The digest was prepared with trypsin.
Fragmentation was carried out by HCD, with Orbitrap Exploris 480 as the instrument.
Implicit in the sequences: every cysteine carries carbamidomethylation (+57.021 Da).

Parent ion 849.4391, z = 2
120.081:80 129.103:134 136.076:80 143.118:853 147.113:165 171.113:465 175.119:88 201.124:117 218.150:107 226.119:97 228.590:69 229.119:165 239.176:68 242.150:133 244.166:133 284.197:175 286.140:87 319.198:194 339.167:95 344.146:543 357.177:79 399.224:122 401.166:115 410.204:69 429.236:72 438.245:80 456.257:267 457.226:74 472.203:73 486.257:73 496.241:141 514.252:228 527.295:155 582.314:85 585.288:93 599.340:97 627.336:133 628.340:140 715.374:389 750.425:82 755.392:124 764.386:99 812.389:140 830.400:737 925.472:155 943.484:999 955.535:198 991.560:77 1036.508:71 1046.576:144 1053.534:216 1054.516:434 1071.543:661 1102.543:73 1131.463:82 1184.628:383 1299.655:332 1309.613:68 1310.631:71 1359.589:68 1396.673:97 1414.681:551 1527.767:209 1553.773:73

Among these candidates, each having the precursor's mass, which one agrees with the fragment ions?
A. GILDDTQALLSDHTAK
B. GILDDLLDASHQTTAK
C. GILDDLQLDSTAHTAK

Answer C: GILDDLQLDSTAHTAK. Matched b and y ion counts: 14 for A, 14 for B and 21 for C.

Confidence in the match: confident
Peaks accounted for:
129.103,y1-H2O
143.118,a2
147.113,y1
171.113,b2
201.124,y2-NH3
218.150,y2
229.119,int LD
242.150,int LQ
284.197,b3
319.198,y3
344.146,int LDD
357.177,int DLQ
399.224,b4
438.245,y4-H2O
456.257,y4
472.203,int DDLQ
486.257,a5
496.241,b5-H2O
514.252,b5
527.295,y5
599.340,a6
627.336,b6
628.340,y6
715.374,y7
755.392,b7
764.386,y14++
812.389,y8-H2O
830.400,y8
925.472,y9-H2O
943.484,y9
1053.534,y10-H2O
1054.516,y10-NH3
1071.543,y10
1184.628,y11
1299.655,y12
1396.673,y13-H2O
1414.681,y13
1527.767,y14